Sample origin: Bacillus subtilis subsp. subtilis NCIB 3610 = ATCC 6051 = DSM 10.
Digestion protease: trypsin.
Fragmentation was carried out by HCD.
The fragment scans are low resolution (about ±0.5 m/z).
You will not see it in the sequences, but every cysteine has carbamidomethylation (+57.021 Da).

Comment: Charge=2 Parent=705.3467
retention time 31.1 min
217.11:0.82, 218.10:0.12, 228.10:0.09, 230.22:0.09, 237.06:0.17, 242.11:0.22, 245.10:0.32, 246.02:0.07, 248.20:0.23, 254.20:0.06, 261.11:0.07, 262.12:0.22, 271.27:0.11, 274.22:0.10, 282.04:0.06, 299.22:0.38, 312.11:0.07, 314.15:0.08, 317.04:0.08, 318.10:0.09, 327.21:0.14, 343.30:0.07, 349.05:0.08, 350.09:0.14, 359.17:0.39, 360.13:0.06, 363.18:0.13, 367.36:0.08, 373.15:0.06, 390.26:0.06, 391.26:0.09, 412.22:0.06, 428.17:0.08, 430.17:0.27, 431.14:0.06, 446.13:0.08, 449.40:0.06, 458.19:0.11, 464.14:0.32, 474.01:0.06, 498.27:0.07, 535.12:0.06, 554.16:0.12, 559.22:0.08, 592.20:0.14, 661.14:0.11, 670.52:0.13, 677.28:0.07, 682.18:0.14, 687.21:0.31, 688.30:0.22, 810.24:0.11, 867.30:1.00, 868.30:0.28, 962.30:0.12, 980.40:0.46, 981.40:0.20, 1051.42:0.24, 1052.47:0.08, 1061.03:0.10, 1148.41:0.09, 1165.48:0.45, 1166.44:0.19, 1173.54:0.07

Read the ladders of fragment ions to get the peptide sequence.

The uncharged mass of the precursor at m/z 705.3467 (2+) is 1408.679 Da.

Reading from the C-terminal end, the y series starts at water plus a proton (19.018):
y2 262.12: +243.10 = a gap (could be D + K/Q, or E + N, or G + W, or R + S, in either order)
y3 391.26: +129.14 = E
y4 554.16: +162.90 = Y
y5 682.18: +128.02 = K/Q
y6 810.24: +128.06 = K/Q
y7 867.30: +57.06 = G
y8 980.40: +113.10 = L/I
y9 1051.42: +71.02 = A
y10 1165.48: +114.06 = N
The last y ion falls 244.21 short of MH+, which corresponds to a gap (could be D + E, or F + P, or L/I + M, or M(+15.99) + P, in either order)

Take a proton (1.007) as the start and read the b series from the N-terminus:
b2 245.10: +244.09 = a gap (could be D + E, or F + P, or L/I + M, or M(+15.99) + P, in either order)
b3 359.17: +114.07 = N
b4 430.17: +71.00 = A
b? 1148.41: +718.24 = a gap, left open
Mass difference, last b ion to MH+ minus H2O: 243.27 = a gap (could be D + K/Q, or E + N, or G + W, or R + S, in either order)

From these steps alone: [244.09]NALG(K/Q)(K/Q)YE[243.10]. L is written for L/I.

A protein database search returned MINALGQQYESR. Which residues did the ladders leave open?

244.09 Da is MI, whose residues add up to 244.125.
243.10 Da is SR, whose residues add up to 243.133.
Whole peptide: calculated 1408.677 Da, measured 1408.679.

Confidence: 0.99
Marked peaks: y7 = 867.30, a2 = 217.11, y8 = 980.40, y10 = 1165.48, b3 = 359.17, b2 = 245.10, y7 isotope = 868.30, b4 = 430.17, y9 = 1051.42, y2 = 262.12, y8 isotope = 981.40, y10 isotope = 1166.44, y5 = 682.18, y4 = 554.16, y6 = 810.24, y3 = 391.26, b10 = 1148.41, y9 isotope = 1052.47, b3 isotope = 360.13, b4-H2O = 412.22, y3-H2O = 373.15, b4 isotope = 431.14